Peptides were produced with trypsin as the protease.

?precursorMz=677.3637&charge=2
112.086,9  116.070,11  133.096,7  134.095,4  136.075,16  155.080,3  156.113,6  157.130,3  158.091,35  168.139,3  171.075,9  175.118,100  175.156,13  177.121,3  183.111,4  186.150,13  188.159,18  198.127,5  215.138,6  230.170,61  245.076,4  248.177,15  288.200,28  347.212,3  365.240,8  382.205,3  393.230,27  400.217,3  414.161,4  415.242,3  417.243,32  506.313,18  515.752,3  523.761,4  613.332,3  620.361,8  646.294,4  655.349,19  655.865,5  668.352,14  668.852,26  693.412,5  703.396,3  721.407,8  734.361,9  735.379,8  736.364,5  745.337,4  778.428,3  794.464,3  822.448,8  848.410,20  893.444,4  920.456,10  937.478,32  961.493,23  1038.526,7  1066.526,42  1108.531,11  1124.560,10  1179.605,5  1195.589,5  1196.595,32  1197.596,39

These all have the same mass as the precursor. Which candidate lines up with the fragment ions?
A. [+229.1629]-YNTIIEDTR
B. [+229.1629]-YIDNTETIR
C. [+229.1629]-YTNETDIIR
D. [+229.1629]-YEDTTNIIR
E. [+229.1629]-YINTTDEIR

(E)
b and y ions with a match: 5 for A, 9 for B, 6 for C, 6 for D and 14 for E.

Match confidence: almost certain, 99%
Annotated peaks:
imm. R-NH3: 112.086
imm. Y: 136.075
y1-NH3+: 158.091
y1+: 175.118
whole tag: 230.170
int. DE: 245.076
y2+: 288.200
a1+: 365.240
b1+: 393.230
y3-NH3+: 400.217
y3+: 417.243
b2+: 506.313
b3+: 620.361
p-H2O++: 668.352
p-NH3++: 668.852
a4+: 693.412
b4-H2O+: 703.396
b4+: 721.407
y6+: 734.361
b5+: 822.448
y7+: 848.410
b6-NH3+: 920.456
b6+: 937.478
y8+: 961.493
a7+: 1038.526
b7+: 1066.526
b8+: 1179.605